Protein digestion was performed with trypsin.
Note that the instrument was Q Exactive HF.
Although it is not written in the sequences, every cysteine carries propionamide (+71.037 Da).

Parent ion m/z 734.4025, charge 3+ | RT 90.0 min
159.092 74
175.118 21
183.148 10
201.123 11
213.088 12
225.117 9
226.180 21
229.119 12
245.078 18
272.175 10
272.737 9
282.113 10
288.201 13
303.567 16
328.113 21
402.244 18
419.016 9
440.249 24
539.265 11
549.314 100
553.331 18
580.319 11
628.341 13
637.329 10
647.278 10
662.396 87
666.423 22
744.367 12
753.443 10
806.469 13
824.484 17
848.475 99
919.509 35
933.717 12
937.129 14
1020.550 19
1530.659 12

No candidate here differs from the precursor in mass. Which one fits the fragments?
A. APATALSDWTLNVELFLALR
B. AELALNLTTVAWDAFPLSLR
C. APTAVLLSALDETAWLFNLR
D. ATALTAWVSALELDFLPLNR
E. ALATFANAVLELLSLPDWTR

APTAVLLSALDETAWLFNLR, candidate C.

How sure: 99%
What each peak is: {"159.092": "W immonium", "175.118": "y1+", "201.123": "int(LS)", "229.119": "int(LD)", "245.078": "int(DE)", "288.201": "y2+", "402.244": "y3+", "440.249": "b5+", "549.314": "y4+", "553.331": "b6+", "662.396": "y5+", "666.423": "b7+", "753.443": "b8+", "806.469": "b9-H2O+", "824.484": "b9+", "848.475": "y6+", "919.509": "y7+", "1020.550": "y8+"}